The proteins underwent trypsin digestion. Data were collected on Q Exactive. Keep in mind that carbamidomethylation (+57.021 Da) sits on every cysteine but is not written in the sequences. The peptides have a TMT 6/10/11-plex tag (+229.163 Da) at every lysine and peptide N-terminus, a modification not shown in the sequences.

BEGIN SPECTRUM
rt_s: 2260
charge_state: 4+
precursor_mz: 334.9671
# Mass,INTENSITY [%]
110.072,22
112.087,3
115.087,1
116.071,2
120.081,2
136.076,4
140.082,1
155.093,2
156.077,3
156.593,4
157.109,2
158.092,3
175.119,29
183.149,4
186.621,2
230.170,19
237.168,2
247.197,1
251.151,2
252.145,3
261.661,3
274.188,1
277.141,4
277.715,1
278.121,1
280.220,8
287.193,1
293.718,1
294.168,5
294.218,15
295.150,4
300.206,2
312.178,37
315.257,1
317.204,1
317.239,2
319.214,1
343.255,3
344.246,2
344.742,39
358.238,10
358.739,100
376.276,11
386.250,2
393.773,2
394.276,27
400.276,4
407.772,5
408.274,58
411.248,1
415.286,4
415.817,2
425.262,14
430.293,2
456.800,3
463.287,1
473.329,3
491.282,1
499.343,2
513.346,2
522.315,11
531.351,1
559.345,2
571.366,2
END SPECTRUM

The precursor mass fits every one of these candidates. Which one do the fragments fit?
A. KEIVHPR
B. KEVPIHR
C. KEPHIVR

Result: B, KEVPIHR. b and y ions with a match: 4 for A, 11 for B and 4 for C.

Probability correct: 99%
Annotation:
175.119: y1
312.178: y2
156.593: y2²⁺
425.262: y3
522.315: y4
261.661: y4²⁺
294.218: b1²⁺
358.739: b2²⁺
408.274: b3²⁺
456.800: b4²⁺
513.346: b5²⁺
157.109: y1-H2O
158.092: y1-NH3
294.168: y2-H2O
295.150: y2-NH3
251.151: int(IH)
110.072: H immonium
112.087: R-NH3 immonium
230.170: tag ion